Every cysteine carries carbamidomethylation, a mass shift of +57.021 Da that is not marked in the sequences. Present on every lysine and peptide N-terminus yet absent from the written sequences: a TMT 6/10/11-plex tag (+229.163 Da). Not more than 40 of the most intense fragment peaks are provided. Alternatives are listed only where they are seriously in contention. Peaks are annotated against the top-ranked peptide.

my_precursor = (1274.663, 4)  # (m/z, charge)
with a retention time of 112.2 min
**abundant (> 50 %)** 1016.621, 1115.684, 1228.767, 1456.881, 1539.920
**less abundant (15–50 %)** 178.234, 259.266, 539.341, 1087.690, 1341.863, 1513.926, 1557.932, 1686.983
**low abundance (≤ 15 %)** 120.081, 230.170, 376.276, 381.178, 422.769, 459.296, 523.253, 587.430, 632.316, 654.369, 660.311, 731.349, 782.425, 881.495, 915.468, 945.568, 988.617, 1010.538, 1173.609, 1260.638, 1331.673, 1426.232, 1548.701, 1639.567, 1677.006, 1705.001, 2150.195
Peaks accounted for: 120.081 -> imm F, 230.170 -> tag ion, 376.276 -> y1, 381.178 -> int(PPAD), 422.769 -> b3++, 523.253 -> int(PPADAA), 539.341 -> y2, 587.430 -> b1, 654.369 -> y3, 782.425 -> y4, 881.495 -> y5, 988.617 -> a5, 1010.538 -> y6, 1016.621 -> b5, 1087.690 -> a6, 1115.684 -> b6, 1173.609 -> y7, 1228.767 -> b7, 1260.638 -> y8, 1331.673 -> y9, 1341.863 -> b8, 1456.881 -> b9, 1539.920 -> b10-H2O, 1557.932 -> b10, 1677.006 -> a11, 1686.983 -> b11-H2O, 1705.001 -> b11
Rank 1: KQETAVLLDTFISEDVPPADAAHALAESCLLASYEVQDYK [fairly confident]
PTMs: only the fixed ones | Elemental formula: C219[13C]12H363N50[15N]3O73S | Monoisotopic mass: 5094.6356 Da | Share of listed intensity explained: 83% | Bonds covered: 18 of 39 | Observed mass: 5094.623 Da | Order not shown by the fragments: Q2-E3, T4-A5, I12-L31

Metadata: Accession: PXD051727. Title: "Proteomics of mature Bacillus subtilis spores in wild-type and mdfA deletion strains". The sample derives from Bacillus subtilis PY79. Sample conditions: strain: PY79; material: mature spores; extract: high pH reversed-phase peptide fraction; fraction: 4. The proteins were cleaved with trypsin. Recorded on Orbitrap Fusion.